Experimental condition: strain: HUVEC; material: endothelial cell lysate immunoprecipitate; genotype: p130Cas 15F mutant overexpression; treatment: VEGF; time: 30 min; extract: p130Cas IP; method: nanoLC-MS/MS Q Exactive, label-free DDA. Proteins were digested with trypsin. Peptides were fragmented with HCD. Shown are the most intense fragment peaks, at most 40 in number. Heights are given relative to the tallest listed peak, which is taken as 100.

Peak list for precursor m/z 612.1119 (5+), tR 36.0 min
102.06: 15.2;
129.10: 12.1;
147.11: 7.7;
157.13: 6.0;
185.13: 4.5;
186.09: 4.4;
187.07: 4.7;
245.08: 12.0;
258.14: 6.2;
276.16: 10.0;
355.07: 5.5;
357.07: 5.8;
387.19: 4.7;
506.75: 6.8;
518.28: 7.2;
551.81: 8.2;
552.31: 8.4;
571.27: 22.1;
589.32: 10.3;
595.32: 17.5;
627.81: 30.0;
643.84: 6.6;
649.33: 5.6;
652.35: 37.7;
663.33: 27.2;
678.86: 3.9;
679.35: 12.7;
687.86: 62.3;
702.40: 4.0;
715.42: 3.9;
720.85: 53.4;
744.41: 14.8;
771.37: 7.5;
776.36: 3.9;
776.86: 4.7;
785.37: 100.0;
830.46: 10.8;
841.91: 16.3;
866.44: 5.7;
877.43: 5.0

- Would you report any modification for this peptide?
  Modifications to report: none.

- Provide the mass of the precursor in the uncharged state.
  3055.523 Da, which is the difference m/z − 1.00728 multiplied by 5.

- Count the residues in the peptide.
  28 residues.

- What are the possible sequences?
  RQAQQERDELADEIANSSGKGALALEEK
How sure: 99%

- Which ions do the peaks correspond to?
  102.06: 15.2 immonium E;
129.10: 12.1 y1-18;
147.11: 7.7 y1;
157.13: 6.0 int LA-28;
185.13: 4.5 int LA;
186.09: 4.4 int AN;
187.07: 4.7 int AD;
245.08: 12.0 int DE;
258.14: 6.2 y2-18;
276.16: 10.0 y2;
355.07: 5.5 n/a;
357.07: 5.8 n/a;
387.19: 4.7 y3-18;
506.75: 6.8 b8^2;
518.28: 7.2 y4;
551.81: 8.2 y11^2;
552.31: 8.4 y11^2 iso1;
571.27: 22.1 b9^2;
589.32: 10.3 y5;
595.32: 17.5 y12^2;
627.81: 30.0 b10^2;
643.84: 6.6 y13-17^2;
649.33: 5.6 n/a;
652.35: 37.7 y13^2;
663.33: 27.2 b11^2;
678.86: 3.9 y14-18^2;
679.35: 12.7 y14-17^2;
687.86: 62.3 y14^2;
702.40: 4.0 y6;
715.42: 3.9 n/a;
720.85: 53.4 b12^2;
744.41: 14.8 y15^2;
771.37: 7.5 n/a;
776.36: 3.9 b13-18^2;
776.86: 4.7 b13-17^2;
785.37: 100.0 b13^2;
830.46: 10.8 y8;
841.91: 16.3 b14^2;
866.44: 5.7 y17^2;
877.43: 5.0 b15^2

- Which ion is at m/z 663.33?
  That peak, m/z 663.33, is b11^2: the first 11 residues (RQAQQERDELA), charge 2+.